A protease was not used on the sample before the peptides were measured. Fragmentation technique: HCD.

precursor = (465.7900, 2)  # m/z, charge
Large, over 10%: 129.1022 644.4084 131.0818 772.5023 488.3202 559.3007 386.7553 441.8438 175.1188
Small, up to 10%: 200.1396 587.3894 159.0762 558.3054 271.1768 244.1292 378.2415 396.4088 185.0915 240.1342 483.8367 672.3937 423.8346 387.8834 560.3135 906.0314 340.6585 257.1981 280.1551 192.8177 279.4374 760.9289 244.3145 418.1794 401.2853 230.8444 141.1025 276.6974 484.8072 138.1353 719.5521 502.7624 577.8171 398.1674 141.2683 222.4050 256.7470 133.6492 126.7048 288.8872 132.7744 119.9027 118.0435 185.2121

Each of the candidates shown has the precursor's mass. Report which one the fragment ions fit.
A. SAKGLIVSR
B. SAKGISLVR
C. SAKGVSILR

Option C: SAKGVSILR.

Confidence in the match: 99%
Labelled peaks: 131.0818 -> a2, 159.0762 -> b2, 175.1188 -> y1, 200.1396 -> int(AK), 244.1292 -> int(GVS), 271.1768 -> y2-NH3, 378.2415 -> y7-NH3²⁺, 386.7553 -> y7²⁺, 401.2853 -> y3, 488.3202 -> y4, 587.3894 -> y5, 644.4084 -> y6, 772.5023 -> y7